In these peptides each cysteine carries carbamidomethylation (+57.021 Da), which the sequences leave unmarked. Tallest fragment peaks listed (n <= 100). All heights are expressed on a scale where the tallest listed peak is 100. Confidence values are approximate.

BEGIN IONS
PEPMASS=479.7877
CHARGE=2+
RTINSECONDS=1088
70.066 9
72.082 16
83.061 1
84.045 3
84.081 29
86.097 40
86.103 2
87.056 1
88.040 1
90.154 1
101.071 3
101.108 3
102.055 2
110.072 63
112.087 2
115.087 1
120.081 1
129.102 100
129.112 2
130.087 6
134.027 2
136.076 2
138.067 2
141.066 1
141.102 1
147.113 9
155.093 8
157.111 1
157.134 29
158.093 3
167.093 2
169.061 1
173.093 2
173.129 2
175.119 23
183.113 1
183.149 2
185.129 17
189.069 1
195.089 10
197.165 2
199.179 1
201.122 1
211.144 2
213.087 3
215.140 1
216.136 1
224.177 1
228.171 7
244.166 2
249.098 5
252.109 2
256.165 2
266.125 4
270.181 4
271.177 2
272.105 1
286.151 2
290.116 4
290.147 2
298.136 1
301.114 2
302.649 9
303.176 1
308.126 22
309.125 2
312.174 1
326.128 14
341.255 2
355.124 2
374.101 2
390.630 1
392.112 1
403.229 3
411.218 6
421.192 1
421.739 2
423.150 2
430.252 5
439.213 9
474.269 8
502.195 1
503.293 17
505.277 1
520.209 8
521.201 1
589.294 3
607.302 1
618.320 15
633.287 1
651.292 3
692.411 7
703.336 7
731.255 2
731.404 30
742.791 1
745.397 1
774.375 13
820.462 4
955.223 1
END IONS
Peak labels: y1 at 175.119, y2 at 303.176, y4 at 503.293, y5 at 618.320, y6 at 731.404, y7(2+) at 430.252, b2 at 228.171, b3 at 341.255, y1-NH3 at 158.093, y2-NH3 at 286.151, y7-NH3(2+) at 421.739, b2-NH3 at 211.144, V immonium at 72.082, Q-NH3 immonium at 84.045, K-NH3 immonium at 84.081, L/I immonium at 86.097, D immonium at 88.040, Q immonium at 101.071, K immonium at 101.108, R-NH3 immonium at 112.087
Best candidate: VKLDSLQR (almost certain, 99%)
Molecular formula: C41H75N13O13 | Precursor mass error: +0.1 ppm | Explained intensity: 31% | Protein's organism: Echinococcus multilocularis | Stretches of unproven order: S5-L6

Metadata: Taxonomy: Echinococcus multilocularis. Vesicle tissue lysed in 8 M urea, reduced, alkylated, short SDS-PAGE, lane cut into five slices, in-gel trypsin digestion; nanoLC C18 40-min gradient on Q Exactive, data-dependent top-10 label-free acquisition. Conditions of this sample: material: metacestode vesicle tissue; method: nanoLC C18, Q Exactive, data-dependent label-free. Proteins were cut into peptides with trypsin. The method of fragmentation was HCD.